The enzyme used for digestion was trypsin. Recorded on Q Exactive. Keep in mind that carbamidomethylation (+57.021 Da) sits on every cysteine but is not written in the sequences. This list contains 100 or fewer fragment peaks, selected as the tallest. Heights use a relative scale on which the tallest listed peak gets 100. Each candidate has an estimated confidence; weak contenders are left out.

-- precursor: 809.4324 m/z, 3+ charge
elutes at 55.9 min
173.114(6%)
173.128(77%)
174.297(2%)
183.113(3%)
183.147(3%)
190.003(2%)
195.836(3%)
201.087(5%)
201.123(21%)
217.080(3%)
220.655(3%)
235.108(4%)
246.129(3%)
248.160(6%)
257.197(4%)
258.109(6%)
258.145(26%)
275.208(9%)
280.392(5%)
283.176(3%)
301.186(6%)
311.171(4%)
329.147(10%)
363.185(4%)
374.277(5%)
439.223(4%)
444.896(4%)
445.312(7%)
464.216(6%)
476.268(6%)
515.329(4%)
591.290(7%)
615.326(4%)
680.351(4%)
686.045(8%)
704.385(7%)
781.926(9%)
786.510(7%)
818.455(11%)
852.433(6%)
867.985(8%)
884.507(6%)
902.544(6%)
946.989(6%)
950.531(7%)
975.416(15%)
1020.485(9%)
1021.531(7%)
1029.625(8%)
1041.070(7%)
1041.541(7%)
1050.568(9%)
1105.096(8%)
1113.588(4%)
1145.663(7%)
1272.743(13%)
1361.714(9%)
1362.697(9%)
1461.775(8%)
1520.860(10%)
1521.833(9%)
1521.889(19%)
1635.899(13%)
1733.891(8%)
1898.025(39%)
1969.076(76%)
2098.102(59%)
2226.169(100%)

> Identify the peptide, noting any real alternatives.
  SLGAEAYVDFTKDKDIVEAVKK (prob. 99%)

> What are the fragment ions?
173.128,a2
183.113,b2-H2O
201.087,int AE
201.123,b2
235.108,int AY
257.197,y2-H2O
258.109,int GAE
258.145,b3
275.208,y2
311.171,b4-H2O
329.147,int GAEA
374.277,y3
445.312,y4
786.510,y7
818.455,y14++
867.985,y15++
884.507,y8-NH3
1029.625,y9
1113.588,y20++
1272.743,y11
1520.860,y13
1635.899,y14
1898.025,y16
1969.076,y17
2098.102,y18
2226.169,y20

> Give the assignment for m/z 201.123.
mz=201.123; ion=b2; description=the first 2 residues (SL), charge 1+